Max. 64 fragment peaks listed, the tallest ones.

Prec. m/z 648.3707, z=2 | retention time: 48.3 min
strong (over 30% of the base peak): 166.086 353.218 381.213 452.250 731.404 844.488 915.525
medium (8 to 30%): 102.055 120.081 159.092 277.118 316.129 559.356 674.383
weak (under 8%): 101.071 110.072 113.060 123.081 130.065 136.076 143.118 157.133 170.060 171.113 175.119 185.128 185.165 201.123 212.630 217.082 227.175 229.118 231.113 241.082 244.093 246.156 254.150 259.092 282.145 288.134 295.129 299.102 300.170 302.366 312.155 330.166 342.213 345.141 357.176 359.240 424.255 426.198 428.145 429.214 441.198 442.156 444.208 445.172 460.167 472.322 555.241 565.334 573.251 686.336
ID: [Gln->pyro-Glu]-QGIVAIGDSIIAR
P(correct): 99%
Modified residues: cyclisation to pyroglutamate on the N-terminus; Elemental formula: C57H98N16O18; Calculated mass: 1294.7245 Da; Matched intensity: 67%; Cleavages seen: 10 of 12; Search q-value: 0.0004; Measured neutral mass: 1294.727 Da
Identified fragments: 101.071 is imm. Q, 143.118 is internal GI-CO, 157.133 is internal AI-CO, 171.113 is internal GI, 175.119 is y1, 185.128 is internal AI, 201.123 is internal SI, 227.175 is internal II, 246.156 is y2, 254.150 is a3, 282.145 is b3, 342.213 is y3-NH3, 353.218 is a4, 357.176 is internal AIGD, 359.240 is y3, 381.213 is b4, 424.255 is a5, 452.250 is b5, 472.322 is y4, 559.356 is y5, 565.334 is b6, 674.383 is y6, 731.404 is y7, 844.488 is y8, 915.525 is y9

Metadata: The sample was prepared from Legionella pneumophila. The peptides come from proteins digested with trypsin. The instrument in this experiment was Q Exactive; ions were fragmented by HCD.